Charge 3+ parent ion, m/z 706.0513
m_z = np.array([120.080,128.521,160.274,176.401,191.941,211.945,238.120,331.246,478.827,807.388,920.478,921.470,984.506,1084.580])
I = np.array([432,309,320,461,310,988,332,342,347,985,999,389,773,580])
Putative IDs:
1. FKQEPVPSAVILDMLETAK (prob. 60%)
Observed mass: 2115.132 Da
Annotated peaks:
mz,ion
120.080,immonium F
807.388,y7
920.478,y8
984.506,b9

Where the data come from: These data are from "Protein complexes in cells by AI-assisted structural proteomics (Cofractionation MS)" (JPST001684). organism=Bacillus subtilis subsp. subtilis str. 168. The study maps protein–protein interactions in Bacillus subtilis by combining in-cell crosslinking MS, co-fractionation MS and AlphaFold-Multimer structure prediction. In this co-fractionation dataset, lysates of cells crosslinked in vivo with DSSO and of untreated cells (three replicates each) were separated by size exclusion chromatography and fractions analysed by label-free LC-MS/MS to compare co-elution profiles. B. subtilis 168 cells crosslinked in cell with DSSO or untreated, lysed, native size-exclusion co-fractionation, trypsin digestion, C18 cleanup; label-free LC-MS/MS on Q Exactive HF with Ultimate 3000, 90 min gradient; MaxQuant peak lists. Recorded for this sample: strain: 168. Proteins were subjected to digestion with trypsin.